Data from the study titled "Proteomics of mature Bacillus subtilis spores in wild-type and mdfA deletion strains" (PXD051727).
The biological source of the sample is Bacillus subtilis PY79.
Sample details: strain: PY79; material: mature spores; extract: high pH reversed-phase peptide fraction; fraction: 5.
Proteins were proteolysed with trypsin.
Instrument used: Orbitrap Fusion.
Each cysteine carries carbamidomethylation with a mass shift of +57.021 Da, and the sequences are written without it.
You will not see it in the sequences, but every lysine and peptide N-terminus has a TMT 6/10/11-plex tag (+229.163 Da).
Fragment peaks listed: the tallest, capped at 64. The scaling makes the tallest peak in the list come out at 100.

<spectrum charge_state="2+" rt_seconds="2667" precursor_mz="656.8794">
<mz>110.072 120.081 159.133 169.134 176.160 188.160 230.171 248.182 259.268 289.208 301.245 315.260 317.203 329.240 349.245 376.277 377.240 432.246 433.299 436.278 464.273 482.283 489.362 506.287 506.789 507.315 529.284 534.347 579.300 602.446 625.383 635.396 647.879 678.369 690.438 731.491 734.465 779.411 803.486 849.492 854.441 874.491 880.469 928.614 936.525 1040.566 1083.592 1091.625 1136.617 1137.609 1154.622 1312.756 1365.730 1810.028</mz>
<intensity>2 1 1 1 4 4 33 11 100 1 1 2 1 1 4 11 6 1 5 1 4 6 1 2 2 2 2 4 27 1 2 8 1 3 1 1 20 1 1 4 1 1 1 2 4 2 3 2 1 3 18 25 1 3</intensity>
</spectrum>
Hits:
  FSN[Deamidated]VTTGK 99%
Mods: deamidation on N3
Precursor error: +0.2 ppm
Matched intensity: 46%
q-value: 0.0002
Protein's organism: Bacillus subtilis
Residues whose order the peaks leave open: none
Assignments: y1 = 376.277; y2 = 433.299; y3 = 534.347; y4 = 635.396; y5 = 734.465; y6 = 849.492; y7 = 936.525; b1 = 377.240; b2 = 464.273; b3 = 579.300; b4 = 678.369; b5 = 779.411; b6 = 880.469; a1 = 349.245; a2 = 436.278; parent-H2O++ = 647.879; parent = 1312.756; Imm-F = 120.081; whole tag = 230.171